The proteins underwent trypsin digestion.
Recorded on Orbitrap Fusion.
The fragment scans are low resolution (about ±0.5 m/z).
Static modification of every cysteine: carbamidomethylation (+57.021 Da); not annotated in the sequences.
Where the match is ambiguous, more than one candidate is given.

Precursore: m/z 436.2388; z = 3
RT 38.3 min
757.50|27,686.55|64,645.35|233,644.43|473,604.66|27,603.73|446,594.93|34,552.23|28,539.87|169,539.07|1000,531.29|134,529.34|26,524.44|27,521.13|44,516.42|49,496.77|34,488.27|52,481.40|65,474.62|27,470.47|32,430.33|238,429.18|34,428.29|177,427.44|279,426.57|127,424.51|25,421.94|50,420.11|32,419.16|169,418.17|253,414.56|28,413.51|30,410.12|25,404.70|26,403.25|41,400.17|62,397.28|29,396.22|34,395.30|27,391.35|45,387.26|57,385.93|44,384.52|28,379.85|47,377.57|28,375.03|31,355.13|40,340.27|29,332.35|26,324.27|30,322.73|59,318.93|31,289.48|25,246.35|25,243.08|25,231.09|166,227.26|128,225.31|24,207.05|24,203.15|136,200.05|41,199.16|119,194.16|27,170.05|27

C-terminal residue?
R (arginine).

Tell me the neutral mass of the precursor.
That works out to 1305.695 Da: (m/z − 1.00728) × 3.

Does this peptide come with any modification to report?
None.

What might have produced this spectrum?
TEDGIFKEVLR, secure

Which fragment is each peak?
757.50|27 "n/a",686.55|64 "n/a",645.35|233 "n/a",644.43|473 "y5+",604.66|27 "n/a",603.73|446 "y10++",594.93|34 "n/a",552.23|28 "n/a",539.87|169 "n/a",539.07|1000 "y9++",531.29|134 "n/a",529.34|26 "n/a",524.44|27 "n/a",521.13|44 "n/a",516.42|49 "n/a",496.77|34 "n/a",488.27|52 "n/a",481.40|65 "n/a",474.62|27 "n/a",470.47|32 "n/a",430.33|238 "prec-H2O+++",429.18|34 "n/a",428.29|177 "n/a",427.44|279 "n/a",426.57|127 "n/a",424.51|25 "n/a",421.94|50 "n/a",420.11|32 "n/a",419.16|169 "n/a",418.17|253 "n/a",414.56|28 "n/a",413.51|30 "n/a",410.12|25 "n/a",404.70|26 "n/a",403.25|41 "b4+",400.17|62 "n/a",397.28|29 "n/a",396.22|34 "n/a",395.30|27 "n/a",391.35|45 "n/a",387.26|57 "n/a",385.93|44 "n/a",384.52|28 "n/a",379.85|47 "n/a",377.57|28 "n/a",375.03|31 "n/a",355.13|40 "n/a",340.27|29 "n/a",332.35|26 "n/a",324.27|30 "n/a",322.73|59 "y5++",318.93|31 "n/a",289.48|25 "n/a",246.35|25 "n/a",243.08|25 "n/a",231.09|166 "b2+",227.26|128 "n/a",225.31|24 "n/a",207.05|24 "n/a",203.15|136 "a2+",200.05|41 "n/a",199.16|119 "n/a",194.16|27 "n/a",170.05|27 "n/a"

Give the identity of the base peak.
m/z: 539.07 | Ion: y9++ | Description: the last 9 residues (DGIFKEVLR), charge 2+

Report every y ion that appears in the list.
y5, y9 and y10.

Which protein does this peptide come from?
Calcium-dependent protein kinase 28 (CPK28, Q9FKW4), residues 268 to 278; the same sequence is also encoded elsewhere (other genes: 2).